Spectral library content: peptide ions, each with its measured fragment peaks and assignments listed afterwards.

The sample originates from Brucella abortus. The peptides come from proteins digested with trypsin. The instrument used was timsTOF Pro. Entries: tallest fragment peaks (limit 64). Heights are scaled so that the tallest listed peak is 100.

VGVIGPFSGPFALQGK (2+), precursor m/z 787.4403
204.138, int 15 [y2]
211.143, int 8
228.171, int 8 [a3]
256.166, int 30 [b3]
298.140, int 17
313.190, int 19 [int(ALQ)]
315.170, int 8 [y3-NH3]
328.206, int 7
341.254, int 8
359.205, int 8
369.259, int 19
370.195, int 8
370.256, int 6
383.251, int 7
398.266, int 9
426.270, int 26 [b5]
441.213, int 8
444.218, int 6
445.207, int 6
445.272, int 21 [y4]
445.571, int 14
458.635, int 10
460.750, int 10
494.251, int 7
514.224, int 8
539.299, int 7
560.659, int 10
568.338, int 7
571.328, int 7
574.811, int 71 [y11 2+]
576.320, int 9
578.337, int 9
586.331, int 8
587.278, int 14
649.840, int 12
659.865, int 9 [y13 2+]
660.361, int 55
662.333, int 10
718.412, int 10
744.843, int 8
760.442, int 30 [y7]
761.208, int 7
761.365, int 14
769.435, int 7
778.935, int 9 [p-NH3 2+]
784.353, int 7
789.381, int 17
794.408, int 6
804.397, int 7
818.416, int 10
838.934, int 6
875.442, int 15
904.486, int 21 [y9]
928.435, int 6
965.335, int 10
967.969, int 7
1040.571, int 7 [b11-H2O]
1051.553, int 8 [y10]
1148.594, int 36
1148.614, int 56 [y11]
1149.661, int 10
1157.617, int 9
1205.629, int 100 [y12]
1573.875, int 82 [p]
Posterior probability: 0.99

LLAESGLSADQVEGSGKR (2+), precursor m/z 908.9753
399.257, int 1 [a4]
427.252, int 2 [b4]
469.262, int 1
504.286, int 6 [y5]
571.310, int 4 [b6]
616.291, int 2
633.338, int 2 [y6]
684.390, int 2 [b7]
732.401, int 2 [y7]
760.864, int 2
860.456, int 4 [y8]
900.967, int 2
957.487, int 1 [b10]
975.478, int 4 [y9]
1046.525, int 3 [y10]
1133.559, int 6 [y11]
1590.770, int 6 [y16]
1816.939, int 100 [p]
Posterior probability: 0.99